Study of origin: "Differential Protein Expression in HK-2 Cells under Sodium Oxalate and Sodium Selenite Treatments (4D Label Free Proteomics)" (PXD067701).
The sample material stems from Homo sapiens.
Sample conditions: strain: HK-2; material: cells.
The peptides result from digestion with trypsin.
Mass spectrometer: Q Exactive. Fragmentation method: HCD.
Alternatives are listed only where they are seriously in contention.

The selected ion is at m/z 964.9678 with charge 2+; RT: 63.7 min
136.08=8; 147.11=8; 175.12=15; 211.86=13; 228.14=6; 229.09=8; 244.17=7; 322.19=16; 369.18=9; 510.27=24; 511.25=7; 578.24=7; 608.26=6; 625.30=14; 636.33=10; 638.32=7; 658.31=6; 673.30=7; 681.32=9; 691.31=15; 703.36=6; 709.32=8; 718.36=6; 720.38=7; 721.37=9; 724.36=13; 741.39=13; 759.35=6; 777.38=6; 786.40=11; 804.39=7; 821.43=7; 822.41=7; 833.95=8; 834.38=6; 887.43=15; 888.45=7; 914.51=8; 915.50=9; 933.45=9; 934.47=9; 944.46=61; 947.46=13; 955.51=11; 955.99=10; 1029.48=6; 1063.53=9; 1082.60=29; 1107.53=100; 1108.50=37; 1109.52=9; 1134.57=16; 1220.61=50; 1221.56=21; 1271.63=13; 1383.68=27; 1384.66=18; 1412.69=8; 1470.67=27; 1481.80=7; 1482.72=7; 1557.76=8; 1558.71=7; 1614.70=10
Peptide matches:
1) IGGSGSSYIYGYVDATYR (prob. 99%)
Modified residues: none
Molecular formula: C87H125N21O29
Monoisotopic mass: 1927.8952 Da
Error: +13.4 ppm
Bonds covered: 11 of 17
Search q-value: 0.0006
Protein match: Proteasome subunit beta type-6 (PSMB6, P28072)
Protein positions: 161-178
Taxon: Homo sapiens
Neutral mass: 1927.921 Da
Termini: one end was not made by the enzyme
Ion assignments: 1107.53 -> y9; 944.46 -> y8; 1220.61 -> y10; 1383.68 -> y11; 510.27 -> y4; 691.31 -> b8-H2O; 887.43 -> y7; 175.12 -> y1; 625.30 -> y5; 724.36 -> y6; 1557.76 -> y13; 709.32 -> b8; 136.08 -> immonium Y; 804.39 -> b9-H2O; 822.41 -> b9; 228.14 -> b3